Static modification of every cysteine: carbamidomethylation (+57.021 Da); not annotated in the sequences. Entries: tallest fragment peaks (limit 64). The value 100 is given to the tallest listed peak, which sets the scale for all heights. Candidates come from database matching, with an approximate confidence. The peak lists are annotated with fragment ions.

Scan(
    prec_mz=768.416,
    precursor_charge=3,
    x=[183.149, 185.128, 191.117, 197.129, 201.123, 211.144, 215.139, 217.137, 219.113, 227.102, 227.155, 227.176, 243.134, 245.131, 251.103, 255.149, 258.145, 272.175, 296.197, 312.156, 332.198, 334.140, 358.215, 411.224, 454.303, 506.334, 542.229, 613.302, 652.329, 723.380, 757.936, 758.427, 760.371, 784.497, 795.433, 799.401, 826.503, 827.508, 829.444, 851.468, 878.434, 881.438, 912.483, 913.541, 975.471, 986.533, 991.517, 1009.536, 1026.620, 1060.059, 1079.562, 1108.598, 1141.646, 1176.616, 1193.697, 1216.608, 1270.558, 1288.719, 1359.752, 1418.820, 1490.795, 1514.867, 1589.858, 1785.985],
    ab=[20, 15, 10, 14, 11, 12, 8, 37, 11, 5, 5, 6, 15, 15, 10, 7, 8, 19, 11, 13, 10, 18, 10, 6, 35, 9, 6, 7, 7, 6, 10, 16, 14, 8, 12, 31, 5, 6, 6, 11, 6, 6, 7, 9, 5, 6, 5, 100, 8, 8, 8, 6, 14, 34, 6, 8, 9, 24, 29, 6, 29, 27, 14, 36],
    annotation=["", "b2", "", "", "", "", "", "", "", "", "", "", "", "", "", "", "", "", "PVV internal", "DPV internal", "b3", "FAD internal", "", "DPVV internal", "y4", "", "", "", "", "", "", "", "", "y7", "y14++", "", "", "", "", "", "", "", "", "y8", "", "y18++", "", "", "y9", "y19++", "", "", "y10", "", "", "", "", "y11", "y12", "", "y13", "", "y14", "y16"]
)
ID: IAFADPVVMAFDIETTKPPLK
Reliability: 0.99
Alternative assignments: none found
Modifications: none
Intensity explained: 34%
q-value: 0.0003
Organism: Saccharomyces cerevisiae
Neutral mass: 2302.226 Da

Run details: Sample species: Saccharomyces cerevisiae. Sample conditions: material: affinity pull-down eluate. Enzyme used for proteolysis: trypsin. Measured on Orbitrap Fusion Lumos. Note that fragments of known charge are reported as if singly charged.